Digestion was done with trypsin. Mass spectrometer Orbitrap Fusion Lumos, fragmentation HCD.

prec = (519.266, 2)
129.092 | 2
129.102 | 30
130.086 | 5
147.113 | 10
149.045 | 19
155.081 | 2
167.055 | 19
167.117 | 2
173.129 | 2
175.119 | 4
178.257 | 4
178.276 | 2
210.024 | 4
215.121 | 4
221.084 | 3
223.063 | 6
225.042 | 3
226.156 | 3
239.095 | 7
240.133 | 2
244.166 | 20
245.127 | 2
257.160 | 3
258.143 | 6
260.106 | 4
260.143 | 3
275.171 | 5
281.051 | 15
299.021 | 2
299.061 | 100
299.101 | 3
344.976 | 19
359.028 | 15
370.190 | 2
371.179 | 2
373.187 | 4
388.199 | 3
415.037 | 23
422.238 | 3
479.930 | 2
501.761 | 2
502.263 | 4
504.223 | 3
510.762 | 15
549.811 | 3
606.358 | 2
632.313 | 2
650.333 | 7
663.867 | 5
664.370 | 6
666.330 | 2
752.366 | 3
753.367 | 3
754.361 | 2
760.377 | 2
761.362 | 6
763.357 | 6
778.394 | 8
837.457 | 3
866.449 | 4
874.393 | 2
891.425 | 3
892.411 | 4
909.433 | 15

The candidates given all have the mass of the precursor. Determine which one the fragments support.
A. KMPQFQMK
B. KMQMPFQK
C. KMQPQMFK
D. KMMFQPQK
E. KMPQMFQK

Answer B: KMQMPFQK. Matched b and y ions per candidate: 7 for A, 10 for B, 7 for C, 7 for D and 8 for E.

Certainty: confident, 99%
Identified fragments:
y1	147.113
y2	275.171
y3	422.238
y5	650.333
y6	778.394
y7	909.433
b2	260.143
b3	388.199
b6	763.357
b7	891.425
y1-H2O	129.102
y1-NH3	130.086
y2-H2O	257.160
y2-NH3	258.143
y4-NH3	502.263
y6-NH3	761.362
y7-NH3	892.411
b3-H2O	370.190
b3-NH3	371.179
b7-NH3	874.393
internal-PFQ	373.187